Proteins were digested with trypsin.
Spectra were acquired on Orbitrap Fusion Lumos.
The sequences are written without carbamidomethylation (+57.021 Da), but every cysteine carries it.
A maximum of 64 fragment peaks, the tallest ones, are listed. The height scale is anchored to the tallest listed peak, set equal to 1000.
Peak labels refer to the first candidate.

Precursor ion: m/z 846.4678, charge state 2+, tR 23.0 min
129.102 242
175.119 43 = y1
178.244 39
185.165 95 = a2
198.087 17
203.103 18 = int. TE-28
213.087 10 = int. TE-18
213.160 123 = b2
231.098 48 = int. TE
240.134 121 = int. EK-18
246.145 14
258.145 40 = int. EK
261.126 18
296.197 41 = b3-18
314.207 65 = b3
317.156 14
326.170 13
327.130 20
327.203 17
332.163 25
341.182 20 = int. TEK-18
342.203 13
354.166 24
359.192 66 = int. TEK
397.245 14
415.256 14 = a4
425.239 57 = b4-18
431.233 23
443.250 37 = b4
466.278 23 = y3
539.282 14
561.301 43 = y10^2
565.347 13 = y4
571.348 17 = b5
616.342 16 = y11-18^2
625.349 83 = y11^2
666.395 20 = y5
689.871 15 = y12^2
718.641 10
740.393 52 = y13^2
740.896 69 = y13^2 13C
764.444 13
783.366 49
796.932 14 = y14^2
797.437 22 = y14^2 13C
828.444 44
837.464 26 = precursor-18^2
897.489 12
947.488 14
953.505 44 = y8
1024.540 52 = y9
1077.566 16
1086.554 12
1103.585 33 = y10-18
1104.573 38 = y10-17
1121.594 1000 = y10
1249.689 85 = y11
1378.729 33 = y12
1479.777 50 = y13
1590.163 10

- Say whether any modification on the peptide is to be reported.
  No, none.

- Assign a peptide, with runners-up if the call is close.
  VITEKPAGTETVYKR [99%]

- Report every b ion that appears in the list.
  b2, b3, b4 and b5.